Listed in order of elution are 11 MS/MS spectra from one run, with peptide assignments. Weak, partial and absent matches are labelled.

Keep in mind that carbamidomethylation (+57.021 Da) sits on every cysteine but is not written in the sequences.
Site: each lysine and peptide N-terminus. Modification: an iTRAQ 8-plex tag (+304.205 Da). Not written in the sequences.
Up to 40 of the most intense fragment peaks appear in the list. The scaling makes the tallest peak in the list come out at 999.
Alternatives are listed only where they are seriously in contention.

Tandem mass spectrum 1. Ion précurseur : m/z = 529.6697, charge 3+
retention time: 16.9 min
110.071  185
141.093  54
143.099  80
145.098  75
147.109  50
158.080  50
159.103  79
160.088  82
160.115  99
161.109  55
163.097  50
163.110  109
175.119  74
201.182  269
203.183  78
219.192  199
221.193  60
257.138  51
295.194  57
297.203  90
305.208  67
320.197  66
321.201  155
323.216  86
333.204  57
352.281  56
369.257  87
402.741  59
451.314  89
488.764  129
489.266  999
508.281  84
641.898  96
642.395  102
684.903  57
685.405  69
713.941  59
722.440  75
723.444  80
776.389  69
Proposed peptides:
- KGAAAEK, 90%
Precursor mass error: -3.0 ppm
Intensity explained: 6%
Labelled peaks: 369.257 is b1²⁺ | 451.314 is y1 | 722.440 is y4

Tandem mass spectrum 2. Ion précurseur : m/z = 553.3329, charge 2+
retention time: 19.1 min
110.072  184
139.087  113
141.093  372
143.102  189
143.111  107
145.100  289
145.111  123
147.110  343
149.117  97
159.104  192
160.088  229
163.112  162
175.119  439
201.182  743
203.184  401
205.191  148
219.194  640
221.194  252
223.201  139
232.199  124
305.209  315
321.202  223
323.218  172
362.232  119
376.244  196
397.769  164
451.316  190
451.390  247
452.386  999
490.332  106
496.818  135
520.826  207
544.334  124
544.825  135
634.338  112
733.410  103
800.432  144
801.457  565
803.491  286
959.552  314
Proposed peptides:
- SNQVVVR, 90%
Precursor mass error: -4.1 ppm
Intensity explained: 9%
Taxon: Penaeus vannamei
Labelled peaks: 175.119 is y1 | 544.334 is precursor-H2O²⁺ | 544.825 is precursor-NH3²⁺ | 634.338 is b3 | 733.410 is b4

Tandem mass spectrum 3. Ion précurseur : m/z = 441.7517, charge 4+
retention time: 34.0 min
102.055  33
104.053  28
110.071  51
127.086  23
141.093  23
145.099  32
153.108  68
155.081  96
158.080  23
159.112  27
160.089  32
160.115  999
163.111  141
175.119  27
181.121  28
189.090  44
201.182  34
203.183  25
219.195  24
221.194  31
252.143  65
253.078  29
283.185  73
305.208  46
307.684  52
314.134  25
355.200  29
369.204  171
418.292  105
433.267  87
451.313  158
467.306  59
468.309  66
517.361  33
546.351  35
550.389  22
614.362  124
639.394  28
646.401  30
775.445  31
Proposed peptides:
- QIMPDHVLLHTR, 65%
Labelled peaks: 104.053 is imm. M | 110.071 is imm. H | 175.119 is y1 | 433.267 is b1 | 546.351 is b2 | 639.394 is y5

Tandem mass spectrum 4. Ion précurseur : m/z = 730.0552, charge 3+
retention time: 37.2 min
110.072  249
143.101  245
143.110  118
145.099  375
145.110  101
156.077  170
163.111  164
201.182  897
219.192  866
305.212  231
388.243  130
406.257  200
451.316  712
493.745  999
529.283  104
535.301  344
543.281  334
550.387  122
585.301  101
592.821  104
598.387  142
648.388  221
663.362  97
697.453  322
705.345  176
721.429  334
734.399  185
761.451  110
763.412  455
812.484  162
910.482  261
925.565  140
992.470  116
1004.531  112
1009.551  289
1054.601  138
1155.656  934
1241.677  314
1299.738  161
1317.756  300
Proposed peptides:
- ETQAHDVVNEYFK, 98%
Precursor mass error: +0.7 ppm
Intensity explained: 39%
Taxon: Penaeus vannamei
Labelled peaks: 110.072 is imm. H | 305.212 is intact tag | 406.257 is a1 | 451.316 is y1 | 493.745 is b6²⁺ | 535.301 is b2 | 543.281 is b7²⁺ | 592.821 is b8²⁺ | 598.387 is y2 | 663.362 is b3 | 705.345 is b10-H2O²⁺ | 734.399 is b4 | 761.451 is y3 | 763.412 is y10²⁺ | 1004.531 is y5

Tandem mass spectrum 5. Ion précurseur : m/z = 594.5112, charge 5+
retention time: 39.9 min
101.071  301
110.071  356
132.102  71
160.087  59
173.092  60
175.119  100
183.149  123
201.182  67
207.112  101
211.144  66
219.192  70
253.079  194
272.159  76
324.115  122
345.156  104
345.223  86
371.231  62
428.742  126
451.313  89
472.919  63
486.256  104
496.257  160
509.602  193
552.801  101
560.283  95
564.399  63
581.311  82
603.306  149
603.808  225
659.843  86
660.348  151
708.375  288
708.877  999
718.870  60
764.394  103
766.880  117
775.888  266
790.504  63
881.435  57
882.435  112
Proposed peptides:
- SHFGQEEHHIMAVFSHPEIK, 90%
Precursor mass error: -2.7 ppm
Intensity explained: 22%
Taxon: Penaeus vannamei
Labelled peaks: 101.071 is imm. Q | 110.071 is imm. H | 451.313 is y1 | 560.283 is b7²⁺ | 564.399 is y2 | 603.306 is b13³⁺ | 660.348 is y14³⁺ | 790.504 is y4

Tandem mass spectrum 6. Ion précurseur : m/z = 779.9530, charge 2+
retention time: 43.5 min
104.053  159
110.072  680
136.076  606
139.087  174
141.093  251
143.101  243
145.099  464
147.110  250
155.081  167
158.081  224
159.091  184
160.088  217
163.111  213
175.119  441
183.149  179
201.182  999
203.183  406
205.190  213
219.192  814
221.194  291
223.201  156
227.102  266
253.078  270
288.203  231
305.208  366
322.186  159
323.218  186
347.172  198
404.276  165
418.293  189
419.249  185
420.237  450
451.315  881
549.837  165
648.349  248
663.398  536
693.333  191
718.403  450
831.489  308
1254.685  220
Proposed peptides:
- DIDFAELK, 55%
- NLGELGRRSPR, 25%
Labelled peaks, assuming the first: 420.237 is b1 | 451.315 is y1 | 648.349 is b3

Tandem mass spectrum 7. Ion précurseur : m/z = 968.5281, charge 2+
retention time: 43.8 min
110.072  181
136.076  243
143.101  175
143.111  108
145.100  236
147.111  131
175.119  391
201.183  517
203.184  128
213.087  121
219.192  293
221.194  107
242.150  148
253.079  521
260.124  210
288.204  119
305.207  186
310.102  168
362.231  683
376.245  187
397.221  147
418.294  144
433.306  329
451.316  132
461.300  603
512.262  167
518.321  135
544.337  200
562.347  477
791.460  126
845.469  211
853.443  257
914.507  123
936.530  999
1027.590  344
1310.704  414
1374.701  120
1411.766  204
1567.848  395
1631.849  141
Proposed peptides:
- GVTPADIQGSLGM(+15.99)TLR, 90%
Precursor mass error: +0.7 ppm
Intensity explained: 49%
Labelled peaks: 175.119 is y1 | 288.204 is y2 | 362.231 is b1 | 433.306 is a2 | 461.300 is b2 | 544.337 is b3-H2O | 562.347 is b3 | 845.469 is b6 | 914.507 is y9-CH4SO | 936.530 is precursor-CH4SO²⁺ | 1027.590 is y10-CH4SO | 1310.704 is y13-CH4SO | 1374.701 is y13 | 1631.849 is b14-NH3

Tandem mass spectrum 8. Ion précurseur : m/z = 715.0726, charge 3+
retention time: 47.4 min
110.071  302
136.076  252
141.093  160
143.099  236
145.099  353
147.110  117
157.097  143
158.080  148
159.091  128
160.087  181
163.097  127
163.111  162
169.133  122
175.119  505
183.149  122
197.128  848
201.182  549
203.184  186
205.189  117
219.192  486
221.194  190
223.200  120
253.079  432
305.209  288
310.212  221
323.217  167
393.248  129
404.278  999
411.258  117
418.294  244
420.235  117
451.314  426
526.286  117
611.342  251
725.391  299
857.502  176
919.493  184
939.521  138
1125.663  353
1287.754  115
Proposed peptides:
- VPIGEGFTVTLNCK, 90%
Precursor mass error: -0.4 ppm
Intensity explained: 25%
Taxon: Penaeus vannamei
Labelled peaks: 305.209 is intact tag | 404.278 is b1 | 451.314 is y1 | 611.342 is y2 | 725.391 is y3 | 857.502 is b6 | 939.521 is y5

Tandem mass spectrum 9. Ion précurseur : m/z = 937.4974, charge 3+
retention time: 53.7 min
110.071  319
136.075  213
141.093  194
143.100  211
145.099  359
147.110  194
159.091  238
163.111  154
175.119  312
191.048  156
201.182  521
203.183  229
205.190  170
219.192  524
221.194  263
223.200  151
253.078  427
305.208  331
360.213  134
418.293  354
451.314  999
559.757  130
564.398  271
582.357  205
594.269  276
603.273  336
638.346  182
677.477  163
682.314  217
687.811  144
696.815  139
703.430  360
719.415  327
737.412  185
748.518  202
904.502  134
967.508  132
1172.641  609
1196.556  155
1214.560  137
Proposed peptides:
- FGEVTECSILGNYAFVHMK, 90%
Precursor mass error: +11.1 ppm
Intensity explained: 28%
Taxon: Penaeus vannamei
Labelled peaks: 110.071 is imm. H | 136.075 is imm. Y | 360.213 is y3²⁺ | 451.314 is y1 | 582.357 is y2 | 638.346 is b3 | 719.415 is y3 | 737.412 is b4 | 967.508 is b6 | 1196.556 is b8-H2O | 1214.560 is b8

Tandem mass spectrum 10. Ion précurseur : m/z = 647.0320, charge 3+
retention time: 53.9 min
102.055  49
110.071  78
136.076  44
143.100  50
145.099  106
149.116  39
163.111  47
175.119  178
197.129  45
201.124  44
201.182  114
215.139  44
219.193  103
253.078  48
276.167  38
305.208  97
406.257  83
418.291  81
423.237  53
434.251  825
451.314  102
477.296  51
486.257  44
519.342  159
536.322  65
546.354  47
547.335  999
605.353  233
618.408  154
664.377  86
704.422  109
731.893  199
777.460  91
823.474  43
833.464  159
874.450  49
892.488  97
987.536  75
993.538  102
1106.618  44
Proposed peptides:
- TAAGVELTDLQLFTR, 99%
Precursor mass error: +0.7 ppm
Intensity explained: 32%
Taxon: Penaeus vannamei
Labelled peaks: 102.055 is imm. E | 175.119 is y1 | 276.167 is y2 | 406.257 is b1 | 423.237 is y3 | 477.296 is b2 | 536.322 is y4 | 605.353 is b4 | 664.377 is y5 | 704.422 is b5 | 731.893 is y13²⁺ | 777.460 is y6 | 833.464 is b6 | 892.488 is y7 | 993.538 is y8 | 1106.618 is y9

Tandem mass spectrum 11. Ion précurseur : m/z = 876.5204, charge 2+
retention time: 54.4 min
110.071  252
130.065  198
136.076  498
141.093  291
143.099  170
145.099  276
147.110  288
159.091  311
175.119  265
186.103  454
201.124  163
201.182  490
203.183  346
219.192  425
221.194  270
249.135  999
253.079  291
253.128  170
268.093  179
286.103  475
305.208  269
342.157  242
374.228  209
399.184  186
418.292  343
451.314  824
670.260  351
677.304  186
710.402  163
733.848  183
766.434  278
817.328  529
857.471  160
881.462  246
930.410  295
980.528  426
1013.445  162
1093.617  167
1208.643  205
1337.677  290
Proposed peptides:
- LAELEEALQK, 55%
- LSDPLLRGQHRR, 5%
Labelled peaks, assuming the first: 418.292 is b1 | 451.314 is y1

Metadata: The biological material was derived from Penaeus vannamei. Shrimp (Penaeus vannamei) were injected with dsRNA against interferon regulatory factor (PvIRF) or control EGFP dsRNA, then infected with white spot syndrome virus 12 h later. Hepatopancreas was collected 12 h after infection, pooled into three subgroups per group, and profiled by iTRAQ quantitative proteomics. Experimental condition: material: hepatopancreas; treatment: white spot syndrome virus infection; time: 12 h post infection. Proteins were subjected to digestion with trypsin. Spectrometer: Q Exactive HF.